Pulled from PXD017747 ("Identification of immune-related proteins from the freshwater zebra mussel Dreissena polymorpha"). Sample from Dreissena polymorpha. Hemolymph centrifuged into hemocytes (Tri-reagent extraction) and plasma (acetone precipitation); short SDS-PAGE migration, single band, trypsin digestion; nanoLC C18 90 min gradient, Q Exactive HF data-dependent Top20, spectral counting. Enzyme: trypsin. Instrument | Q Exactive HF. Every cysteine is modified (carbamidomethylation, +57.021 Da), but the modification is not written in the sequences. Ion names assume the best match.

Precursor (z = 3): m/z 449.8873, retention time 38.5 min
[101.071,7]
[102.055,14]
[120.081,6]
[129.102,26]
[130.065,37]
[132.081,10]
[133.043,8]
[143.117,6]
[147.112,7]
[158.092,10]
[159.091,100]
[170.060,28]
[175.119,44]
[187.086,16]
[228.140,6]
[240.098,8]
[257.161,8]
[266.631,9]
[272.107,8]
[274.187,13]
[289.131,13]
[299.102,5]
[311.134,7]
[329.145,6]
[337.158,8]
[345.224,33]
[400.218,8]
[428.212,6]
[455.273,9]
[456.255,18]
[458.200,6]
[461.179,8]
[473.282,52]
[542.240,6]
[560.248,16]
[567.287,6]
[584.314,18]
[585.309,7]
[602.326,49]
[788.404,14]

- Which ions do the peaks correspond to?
  101.071  Q immonium
102.055  E immonium
133.043  a1+
158.092  y1-NH3+
159.091  W immonium
175.119  y1+
257.161  y2-NH3+
272.107  b2-NH3+
274.187  y2+
289.131  b2+
311.134  int(EQA-H2O)
329.145  int(EQA)
345.224  y3+
400.218  int(KN[Deamidated]GV)
428.212  int(EQAV)
455.273  y4-H2O+
456.255  y4-NH3+
458.200  int(N[Deamidated]GVW)
461.179  b4+
473.282  y4+
542.240  b5-H2O+
560.248  b5+
584.314  y5-H2O+
602.326  y5+
788.404  y6+

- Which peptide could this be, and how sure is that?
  {"CKN[Deamidated]GVWEQAVR": "95%"}